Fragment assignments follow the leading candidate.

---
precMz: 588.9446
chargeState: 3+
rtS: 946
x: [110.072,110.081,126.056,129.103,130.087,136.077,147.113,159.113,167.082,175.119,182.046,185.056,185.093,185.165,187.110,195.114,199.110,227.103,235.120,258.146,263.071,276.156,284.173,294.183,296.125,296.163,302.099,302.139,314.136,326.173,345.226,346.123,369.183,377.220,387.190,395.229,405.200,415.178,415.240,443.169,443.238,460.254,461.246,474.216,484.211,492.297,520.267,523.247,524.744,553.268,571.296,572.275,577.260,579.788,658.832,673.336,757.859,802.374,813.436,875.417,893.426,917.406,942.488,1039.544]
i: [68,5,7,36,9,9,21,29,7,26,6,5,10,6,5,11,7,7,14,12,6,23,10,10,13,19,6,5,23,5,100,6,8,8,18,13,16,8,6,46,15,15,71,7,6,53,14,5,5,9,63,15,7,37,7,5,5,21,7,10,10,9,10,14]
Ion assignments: [(159.113, "a_2+"), (175.119, "y_1+"), (187.110, "b_2+"), (302.139, "b_3+"), (523.247, "y_9++"), (577.260, "y_5+"), (579.788, "y_10++"), (658.832, "y_12++"), (802.374, "y_7+"), (917.406, "y_8+")]
Leading candidate: SVDM[Oxidation]SALKDPQTDADR
Probability: 0.90
Chemical formula: C70H117N21O30S; Theoretical neutral mass: 1763.7996 Da; Error: +7.0 ppm; Intensity explained: 14%; Protein: Cytochrome b-c1 complex subunit Rieske, mitochondrial (RIP1, P08067); Residues: 131-146; Organism: Saccharomyces cerevisiae; Termini: one end was not made by the enzyme; Order taken from the database: S1-V2, S5-A6, P10-Q11, T12-D15

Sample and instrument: The sample analysed here came from Saccharomyces cerevisiae. Recorded for this sample: material: mitochondria; genotype: fmp40 deletion; method: Orbitrap Exploris 480, DDA positive mode. Digestion: trypsin. Fragmentation: HCD.